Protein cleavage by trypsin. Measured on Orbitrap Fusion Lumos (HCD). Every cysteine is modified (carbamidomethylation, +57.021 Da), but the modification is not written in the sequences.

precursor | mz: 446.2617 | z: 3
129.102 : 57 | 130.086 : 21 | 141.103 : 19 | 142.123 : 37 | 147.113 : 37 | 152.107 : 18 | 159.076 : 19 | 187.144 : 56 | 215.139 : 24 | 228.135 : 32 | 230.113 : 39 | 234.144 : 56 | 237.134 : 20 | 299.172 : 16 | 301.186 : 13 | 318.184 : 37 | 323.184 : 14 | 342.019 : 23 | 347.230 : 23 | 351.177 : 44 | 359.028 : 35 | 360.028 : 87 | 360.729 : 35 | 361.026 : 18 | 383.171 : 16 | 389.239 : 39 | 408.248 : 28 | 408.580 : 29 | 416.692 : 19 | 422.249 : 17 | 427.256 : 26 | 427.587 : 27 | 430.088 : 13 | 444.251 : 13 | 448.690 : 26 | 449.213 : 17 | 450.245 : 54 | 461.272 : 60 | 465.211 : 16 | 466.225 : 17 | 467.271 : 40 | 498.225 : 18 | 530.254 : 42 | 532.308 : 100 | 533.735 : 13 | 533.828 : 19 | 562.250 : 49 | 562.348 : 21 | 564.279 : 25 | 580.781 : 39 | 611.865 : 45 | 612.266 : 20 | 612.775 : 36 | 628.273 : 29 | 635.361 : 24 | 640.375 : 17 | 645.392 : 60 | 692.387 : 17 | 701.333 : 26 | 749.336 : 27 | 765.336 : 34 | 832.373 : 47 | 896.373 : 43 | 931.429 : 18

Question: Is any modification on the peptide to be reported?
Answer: Yes, the peptide is modified: a diglycine remnant of ubiquitin on K6.

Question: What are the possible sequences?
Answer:
1. GGVHVK(+114.04)LANLSK | 99%

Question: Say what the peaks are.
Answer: 129.102 is y1-H2O+, 130.086 is y1-NH3+, 147.113 is y1+, 234.144 is y2+, 299.172 is internal LAN, 323.184 is a4+, 347.230 is y3+, 351.177 is b4+, 408.248 is y10+++, 408.580 is y10+++ isotope, 422.249 is a5+, 427.256 is y11+++, 427.587 is y11+++ isotope, 450.245 is b5+, 461.272 is y4+, 532.308 is y5+, 611.865 is y10++, 640.375 is y11++, 645.392 is y6+, 692.387 is b6+
Further peaks fit a co-eluting peptide: LTGAVMHYGNM(+15.99)K, charge 3, m/z 446.55; its peaks: 215.139 is b2+, 465.211 is y4+, 628.273 is y5+, 765.336 is y6+, 896.373 is y7+